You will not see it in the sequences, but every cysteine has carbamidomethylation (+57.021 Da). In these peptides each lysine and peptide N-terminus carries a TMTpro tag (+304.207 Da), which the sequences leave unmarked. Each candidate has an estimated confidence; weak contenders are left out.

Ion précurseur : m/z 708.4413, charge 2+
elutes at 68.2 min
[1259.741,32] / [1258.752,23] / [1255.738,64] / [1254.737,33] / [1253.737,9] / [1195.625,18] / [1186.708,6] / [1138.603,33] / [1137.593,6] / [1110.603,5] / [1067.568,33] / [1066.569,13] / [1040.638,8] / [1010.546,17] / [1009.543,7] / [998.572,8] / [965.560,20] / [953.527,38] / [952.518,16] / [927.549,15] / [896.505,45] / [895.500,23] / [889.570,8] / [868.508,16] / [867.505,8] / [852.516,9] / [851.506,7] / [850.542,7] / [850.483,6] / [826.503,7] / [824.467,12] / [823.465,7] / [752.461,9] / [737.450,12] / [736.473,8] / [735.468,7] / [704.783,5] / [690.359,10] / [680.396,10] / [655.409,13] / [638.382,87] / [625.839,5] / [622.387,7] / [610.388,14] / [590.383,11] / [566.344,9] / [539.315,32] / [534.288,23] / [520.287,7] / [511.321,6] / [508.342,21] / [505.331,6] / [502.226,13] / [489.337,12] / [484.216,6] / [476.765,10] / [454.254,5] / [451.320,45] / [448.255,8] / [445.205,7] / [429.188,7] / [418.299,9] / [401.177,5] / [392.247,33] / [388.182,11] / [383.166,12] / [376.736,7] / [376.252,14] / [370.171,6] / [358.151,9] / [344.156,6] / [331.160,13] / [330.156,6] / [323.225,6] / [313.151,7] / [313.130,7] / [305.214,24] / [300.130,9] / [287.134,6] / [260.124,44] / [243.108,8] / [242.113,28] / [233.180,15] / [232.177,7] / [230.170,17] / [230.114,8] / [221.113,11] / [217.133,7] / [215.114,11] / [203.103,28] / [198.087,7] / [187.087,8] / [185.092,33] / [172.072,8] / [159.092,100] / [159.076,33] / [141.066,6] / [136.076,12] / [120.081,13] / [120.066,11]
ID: AITFLDK - favoured
Fragment assignments: {"imm F": 120.08, "intact tag": 305.21, "b1": 376.25, "y1": 451.32, "b2": 489.34, "y2": 566.34, "b3": 590.38, "b4": 737.45, "y4": 826.50, "b5": 850.54, "y5": 927.55, "b6": 965.56, "y6": 1040.64}

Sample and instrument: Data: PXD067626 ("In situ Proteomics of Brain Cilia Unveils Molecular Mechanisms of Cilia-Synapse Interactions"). The specimen is from Mus musculus. The sample: extract: streptavidin-enriched biotinylated proteins; fraction: fraction 9. enzyme=trypsin. Fragmentation by HCD.